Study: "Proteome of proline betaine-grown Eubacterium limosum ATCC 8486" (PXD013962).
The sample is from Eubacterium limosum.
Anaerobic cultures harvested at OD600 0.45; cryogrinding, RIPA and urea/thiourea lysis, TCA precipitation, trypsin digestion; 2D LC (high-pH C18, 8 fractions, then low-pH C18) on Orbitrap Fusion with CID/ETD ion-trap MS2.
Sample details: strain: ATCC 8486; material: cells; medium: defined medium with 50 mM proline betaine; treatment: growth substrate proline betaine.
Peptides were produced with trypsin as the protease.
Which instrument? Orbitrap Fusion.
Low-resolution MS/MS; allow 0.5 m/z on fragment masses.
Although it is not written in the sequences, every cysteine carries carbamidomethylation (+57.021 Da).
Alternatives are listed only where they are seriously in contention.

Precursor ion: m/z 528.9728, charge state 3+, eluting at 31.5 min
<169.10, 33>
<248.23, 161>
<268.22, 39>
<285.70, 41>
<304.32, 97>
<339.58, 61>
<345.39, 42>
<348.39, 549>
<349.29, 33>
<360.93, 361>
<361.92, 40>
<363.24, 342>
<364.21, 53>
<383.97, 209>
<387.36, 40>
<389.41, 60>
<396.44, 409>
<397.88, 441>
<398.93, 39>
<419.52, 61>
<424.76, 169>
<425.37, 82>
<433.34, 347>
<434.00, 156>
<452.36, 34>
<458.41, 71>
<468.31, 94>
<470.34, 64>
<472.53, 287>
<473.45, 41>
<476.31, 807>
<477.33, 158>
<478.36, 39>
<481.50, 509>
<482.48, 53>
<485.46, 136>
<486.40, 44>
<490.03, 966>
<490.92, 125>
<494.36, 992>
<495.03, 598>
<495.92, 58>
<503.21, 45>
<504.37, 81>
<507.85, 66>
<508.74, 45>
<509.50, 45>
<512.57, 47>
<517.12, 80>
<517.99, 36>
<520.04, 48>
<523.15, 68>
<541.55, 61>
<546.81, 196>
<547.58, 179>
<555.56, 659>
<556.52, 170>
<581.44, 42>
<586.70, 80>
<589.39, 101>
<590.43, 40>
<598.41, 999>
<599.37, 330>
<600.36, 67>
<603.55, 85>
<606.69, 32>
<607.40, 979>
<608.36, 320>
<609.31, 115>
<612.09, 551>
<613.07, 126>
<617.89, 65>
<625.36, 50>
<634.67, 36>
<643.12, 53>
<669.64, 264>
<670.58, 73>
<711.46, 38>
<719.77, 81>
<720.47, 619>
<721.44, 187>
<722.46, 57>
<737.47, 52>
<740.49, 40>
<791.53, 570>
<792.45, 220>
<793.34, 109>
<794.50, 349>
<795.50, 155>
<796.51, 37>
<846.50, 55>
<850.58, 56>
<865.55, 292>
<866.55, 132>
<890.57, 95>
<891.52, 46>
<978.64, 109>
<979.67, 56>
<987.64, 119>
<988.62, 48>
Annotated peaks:
mz,ion
248.23,y2 +TK
363.24,y3 +D
476.31,y4 +L
607.40,y5 +M
304.32,y5++
720.47,y6 +L
360.93,y6++
791.53,y7 +A
396.44,y7++
890.57,y8 +V
987.64,y9 +P
494.36,y9++
598.41,b5
348.39,b6++ +P
794.50,b7 +V
397.88,b7++
865.55,b8 +A
433.34,b8++
978.64,b9 +L
490.03,b9++
555.56,b10++ +M
612.09,b11++ +L
669.64,b12++ +D
589.39,y5-H2O
468.31,b4-NH3
485.46,b4 or y9-H2O++
364.21,y3 M+1
477.33,y4 M+1
599.37,b5 M+1
608.36,y5 M+1
721.44,y6 M+1
792.45,y7 M+1
795.50,b7 M+1
866.55,b8 M+1
891.52,y8 M+1
979.67,b9 M+1
988.62,y9 M+1
Peptide call: KELNIPVALMLDTK, 99%
Mods: none | Chemical formula: C71H125N17O21S | Theoretical neutral mass: 1583.8957 Da | Share of listed intensity explained: 70% | Order taken from the database: K1-I5, T13-K14